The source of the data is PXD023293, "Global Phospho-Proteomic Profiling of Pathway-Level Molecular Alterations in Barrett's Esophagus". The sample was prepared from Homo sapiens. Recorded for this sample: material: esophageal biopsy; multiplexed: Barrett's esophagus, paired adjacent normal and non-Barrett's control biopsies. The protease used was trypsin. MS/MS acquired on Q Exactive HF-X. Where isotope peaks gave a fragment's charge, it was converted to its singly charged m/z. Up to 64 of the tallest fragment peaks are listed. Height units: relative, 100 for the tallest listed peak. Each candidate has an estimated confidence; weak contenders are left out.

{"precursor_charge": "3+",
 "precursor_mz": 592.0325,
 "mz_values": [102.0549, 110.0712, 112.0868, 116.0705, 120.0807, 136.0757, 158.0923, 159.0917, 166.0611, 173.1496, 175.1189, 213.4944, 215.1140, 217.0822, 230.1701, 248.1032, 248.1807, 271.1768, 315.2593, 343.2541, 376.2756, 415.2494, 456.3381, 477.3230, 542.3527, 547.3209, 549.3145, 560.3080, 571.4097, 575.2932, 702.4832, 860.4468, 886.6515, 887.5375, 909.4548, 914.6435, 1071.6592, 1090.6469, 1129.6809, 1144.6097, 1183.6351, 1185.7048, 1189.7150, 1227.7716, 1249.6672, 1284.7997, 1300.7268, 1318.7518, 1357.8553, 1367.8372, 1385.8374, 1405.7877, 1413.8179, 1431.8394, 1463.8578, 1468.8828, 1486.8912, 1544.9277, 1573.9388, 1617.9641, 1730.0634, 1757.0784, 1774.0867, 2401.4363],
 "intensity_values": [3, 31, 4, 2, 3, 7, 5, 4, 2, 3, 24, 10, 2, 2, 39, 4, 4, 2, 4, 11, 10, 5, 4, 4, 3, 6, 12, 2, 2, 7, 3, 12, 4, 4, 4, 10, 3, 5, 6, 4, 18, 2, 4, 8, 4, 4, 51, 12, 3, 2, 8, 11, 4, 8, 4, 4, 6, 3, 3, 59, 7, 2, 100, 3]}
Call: [TMT6plex]-LITK[TMT6plex]PSEGTTLR
Confidence: secure, 99%
Formula: C73[13C]8H142N18[15N]2O23 | Calculated monoisotopic mass: 1773.0766 Da | Matched intensity: 47% | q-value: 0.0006 | Protein match: Double-strand break repair protein MRE11 (MRE11, P49959) | Location: 417-428 | Organism: Homo sapiens | Measured neutral mass: 1773.076 Da | Order taken from the database: T3-K4, P5-E7
Ions assigned:
imm(E): 102.0549
imm(R-NH3): 112.0868
y1-NH3+: 158.0923
y1+: 175.1189
tag ion: 230.1701
y2-NH3+: 271.1768
a1+: 315.2593
b1+: 343.2541
b2+: 456.3381
internal K[TMT6plex]PS: 542.3527
y5+: 547.3209
y8+: 860.4468
a4+: 886.6515
b4+: 914.6435
b7+: 1227.7716
b8+: 1284.7997
y10+: 1318.7518
b9-H2O+: 1367.8372
b9+: 1385.8374
y11-H2O+: 1413.8179
y11+: 1431.8394
b10-H2O+: 1468.8828
b10+: 1486.8912
precursor+: 1774.0867